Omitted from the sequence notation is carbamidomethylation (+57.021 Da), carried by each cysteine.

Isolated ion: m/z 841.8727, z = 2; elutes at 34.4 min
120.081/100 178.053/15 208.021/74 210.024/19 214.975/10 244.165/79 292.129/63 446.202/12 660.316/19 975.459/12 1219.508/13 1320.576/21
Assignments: 244.17 is y2 | 660.32 is y6 | 975.46 is y9 | 1320.58 is y12 | 292.13 is b3 | 446.20 is b5-H2O | 120.08 is imm F
Peptide candidates: {"SGFATDEDTVTEADPK": "90%"}
Chemical formula: C70H107N17O31 | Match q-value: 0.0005 | Species: Amycolatopsis mediterranei | Stretches of unproven order: S1-F3, T5-E7, D8-V10, T11-D14, P15-K16

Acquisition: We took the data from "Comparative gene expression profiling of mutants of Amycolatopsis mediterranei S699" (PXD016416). Material from Amycolatopsis mediterranei S699 was analysed. The sample: material: cells. For digestion, trypsin was used. Instrument of acquisition: Q Exactive.